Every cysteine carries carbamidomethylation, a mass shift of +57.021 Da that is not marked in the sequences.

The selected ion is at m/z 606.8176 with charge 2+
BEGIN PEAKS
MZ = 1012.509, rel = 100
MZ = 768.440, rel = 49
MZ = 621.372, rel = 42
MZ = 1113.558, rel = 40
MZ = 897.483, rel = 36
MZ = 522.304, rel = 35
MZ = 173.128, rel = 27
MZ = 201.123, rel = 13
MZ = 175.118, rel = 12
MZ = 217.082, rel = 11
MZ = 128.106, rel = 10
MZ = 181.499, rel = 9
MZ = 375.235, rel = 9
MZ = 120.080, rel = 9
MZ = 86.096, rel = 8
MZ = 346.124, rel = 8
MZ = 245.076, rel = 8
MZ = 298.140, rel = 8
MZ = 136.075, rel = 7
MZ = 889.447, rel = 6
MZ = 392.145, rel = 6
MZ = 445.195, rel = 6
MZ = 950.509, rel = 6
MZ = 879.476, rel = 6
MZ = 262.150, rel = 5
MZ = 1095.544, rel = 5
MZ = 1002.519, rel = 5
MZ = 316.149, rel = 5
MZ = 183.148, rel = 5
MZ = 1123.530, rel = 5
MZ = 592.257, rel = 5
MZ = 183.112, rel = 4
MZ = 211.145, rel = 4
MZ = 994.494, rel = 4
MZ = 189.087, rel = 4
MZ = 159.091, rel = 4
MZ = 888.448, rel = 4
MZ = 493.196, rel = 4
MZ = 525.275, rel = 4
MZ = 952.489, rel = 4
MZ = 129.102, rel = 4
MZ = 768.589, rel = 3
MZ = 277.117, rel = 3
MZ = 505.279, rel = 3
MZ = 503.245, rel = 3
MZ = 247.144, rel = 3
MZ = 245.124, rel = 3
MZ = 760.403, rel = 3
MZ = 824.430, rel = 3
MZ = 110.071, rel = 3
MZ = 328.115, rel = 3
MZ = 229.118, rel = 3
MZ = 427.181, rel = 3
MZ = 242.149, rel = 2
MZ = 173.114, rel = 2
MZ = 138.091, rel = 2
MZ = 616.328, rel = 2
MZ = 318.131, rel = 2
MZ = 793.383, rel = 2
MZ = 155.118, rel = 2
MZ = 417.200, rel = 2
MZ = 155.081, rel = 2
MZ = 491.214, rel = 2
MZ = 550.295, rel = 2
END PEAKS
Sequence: VTDEFVFLSR (99%)
Calculated monoisotopic mass: 1211.6186 Da
Error: +1.7 ppm
Source protein: WD domain, G-beta repeat-containing protein (TGME49_232380, A0A125YKQ0)
Taxon: Toxoplasma gondii
Neutral mass: 1211.621 Da
Ions assigned: y1+ +R at 175.118; y2+ +S at 262.150; y3+ +L at 375.235; y4+ +F at 522.304; y5+ +V at 621.372; y6+ +F at 768.440; y7+ +E at 897.483; y8+ +D at 1012.509; y9+ +T at 1113.558; b2+ +VT at 201.123; b3+ +D at 316.149; b4+ +E at 445.195; b5+ +F at 592.257; y2-NH3+ at 245.124; y4-NH3+ at 505.279; y7-H2O+ at 879.476; y8-H2O+ at 994.494; y9-H2O+ at 1095.544; b2-H2O+ at 183.112; b3-H2O+ at 298.140; b4-H2O+ at 427.181; a2+ at 173.128; a4+ at 417.200; internal TD-CO at 189.087; internal TD at 217.082; internal DE at 245.076; internal FV at 247.144; internal EF at 277.117; internal TDE-H2O at 328.115; internal TDE at 346.124; internal DEF at 392.145; internal DEFV at 491.214; internal TDEF at 493.196; imm L/I at 86.096; imm F at 120.080

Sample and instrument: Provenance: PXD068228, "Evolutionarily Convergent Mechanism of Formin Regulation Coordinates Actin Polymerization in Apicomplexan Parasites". Organism of origin: Toxoplasma gondii ME49. The study asks how formin 1 (FRM1) in Toxoplasma gondii is positioned at the parasite apex and regulated during the switch from intracellular replication to motility. Proteins bound to beads, likely co-purifying with FRM1, were identified by mass spectrometry; this revealed a complex with a protein methyltransferase. Recorded for this sample: strain: ME49; extract: in-gel tryptic digest. Digestion of the proteins employed trypsin. The data come from Orbitrap Eclipse.